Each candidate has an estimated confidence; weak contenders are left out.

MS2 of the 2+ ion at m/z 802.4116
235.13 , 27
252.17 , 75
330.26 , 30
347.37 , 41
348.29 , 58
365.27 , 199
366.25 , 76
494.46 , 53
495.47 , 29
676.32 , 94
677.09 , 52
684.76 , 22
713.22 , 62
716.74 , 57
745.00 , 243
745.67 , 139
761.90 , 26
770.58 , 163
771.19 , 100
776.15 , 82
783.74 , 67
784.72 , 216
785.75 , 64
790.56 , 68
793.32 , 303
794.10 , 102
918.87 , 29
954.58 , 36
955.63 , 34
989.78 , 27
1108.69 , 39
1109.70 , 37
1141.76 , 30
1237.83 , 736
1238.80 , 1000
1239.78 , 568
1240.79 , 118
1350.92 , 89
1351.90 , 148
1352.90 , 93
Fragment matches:
ion	m/z
y7	790.56
y11	1237.83
y14++ +GPP	745.00
y6-NH3	676.32
b3-H2O	252.17
a10	954.58
precursor-H2O++	793.32
Peptide call: DGPPTFAKPAM(ox)TINK
P(correct): 0.90
Modifications: oxidation on M11

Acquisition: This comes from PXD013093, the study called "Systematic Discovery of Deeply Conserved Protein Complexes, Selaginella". Source organism: Selaginella moellendorffii. The sample: run type: fraction series; material: green tissue; extract: native protein extract, size exclusion chromatography; fraction: SEC fraction 23. Digest: trypsin. Run on Orbitrap Fusion Lumos. Fragment m/z values are accurate only to about 0.5.